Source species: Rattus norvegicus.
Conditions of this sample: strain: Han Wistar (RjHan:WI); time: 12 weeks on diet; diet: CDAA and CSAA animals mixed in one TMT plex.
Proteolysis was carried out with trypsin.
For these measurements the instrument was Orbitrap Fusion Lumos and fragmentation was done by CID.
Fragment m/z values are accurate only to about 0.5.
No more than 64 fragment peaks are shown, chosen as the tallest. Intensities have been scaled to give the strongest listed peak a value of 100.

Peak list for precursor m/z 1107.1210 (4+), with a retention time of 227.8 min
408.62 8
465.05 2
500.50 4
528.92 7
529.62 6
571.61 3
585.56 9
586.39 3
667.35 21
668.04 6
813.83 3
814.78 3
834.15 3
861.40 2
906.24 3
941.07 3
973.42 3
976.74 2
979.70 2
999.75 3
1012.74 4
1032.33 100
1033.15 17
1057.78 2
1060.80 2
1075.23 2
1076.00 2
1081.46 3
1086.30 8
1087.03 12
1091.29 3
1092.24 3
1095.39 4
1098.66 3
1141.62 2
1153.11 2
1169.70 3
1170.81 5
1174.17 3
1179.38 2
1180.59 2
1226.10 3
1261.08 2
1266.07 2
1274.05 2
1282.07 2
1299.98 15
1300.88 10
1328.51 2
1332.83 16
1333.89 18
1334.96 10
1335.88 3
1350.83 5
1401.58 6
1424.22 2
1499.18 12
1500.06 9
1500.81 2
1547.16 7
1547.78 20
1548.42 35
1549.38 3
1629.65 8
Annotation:
m/z 834.15: y10^2
m/z 941.07: y12^2
m/z 1299.98: y19^2
m/z 1499.18: y23^2
m/z 1547.78: y24^2
m/z 1032.33: y24^3
m/z 1086.30: y25^3
m/z 999.75: b5
m/z 500.50: b5^2
m/z 528.92: b6^2
m/z 1169.70: b7
m/z 585.56: b7^2
m/z 1332.83: b8
m/z 667.35: b8^2
m/z 1087.03: b16^2
Putative peptide: [TMT6plex]-K[TMT6plex]IDIAGIYPPVTTPFTATAEVDYGK[TMT6plex]LEEN[Deamidated]LNK[TMT6plex] (weak); else [TMT6plex]-K[TMT6plex]IDIAGIYPPVTTPFTATAEVDYGK[TMT6plex]LEENLN[Deamidated]K[TMT6plex] (very weak)
Localization is not certain.
Measured neutral mass: 4424.455 Da